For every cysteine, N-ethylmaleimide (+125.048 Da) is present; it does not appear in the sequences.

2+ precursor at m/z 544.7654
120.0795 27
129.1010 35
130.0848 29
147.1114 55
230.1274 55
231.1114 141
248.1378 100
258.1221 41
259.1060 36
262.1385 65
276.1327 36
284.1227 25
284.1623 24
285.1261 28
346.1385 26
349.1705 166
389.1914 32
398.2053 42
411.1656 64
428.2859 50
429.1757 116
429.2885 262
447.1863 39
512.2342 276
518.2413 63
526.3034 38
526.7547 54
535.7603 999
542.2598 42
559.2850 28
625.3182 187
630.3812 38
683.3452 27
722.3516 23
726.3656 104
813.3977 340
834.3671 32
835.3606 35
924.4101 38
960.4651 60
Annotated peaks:
y1: 147.1114
y2: 262.1385
y3: 349.1705
y4: 512.2342
y5: 625.3182
y6: 726.3656
y7: 813.3977
y8: 960.4651
b2: 276.1327
y1-18: 129.1010
y1-17: 130.0848
b2-18: 258.1221
b2-17: 259.1060
b3-17: 346.1385
b4-17: 447.1863
b5-18: 559.2850
b6-18: 722.3516
b8-18: 924.4101
a2: 248.1378
precursor-18^2+: 535.7603
imm(F): 120.0795
Rank 1: QFSTLYSDK, high
Molecular formula: C49H73N11O17
Monoisotopic mass: 1087.5186 Da
Bond coverage: 8 of 8
Precursor neutral mass: 1087.516 Da

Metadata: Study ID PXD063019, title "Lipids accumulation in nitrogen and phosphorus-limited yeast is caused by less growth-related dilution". The study's record names Yarrowia lipolytica and Rhodotorula toruloides. Sample conditions: strain: IFO0880; material: cells; method: label-free data-dependent acquisition, Orbitrap Fusion Lumos. The proteins were cleaved with trypsin. Peptides were fragmented with HCD.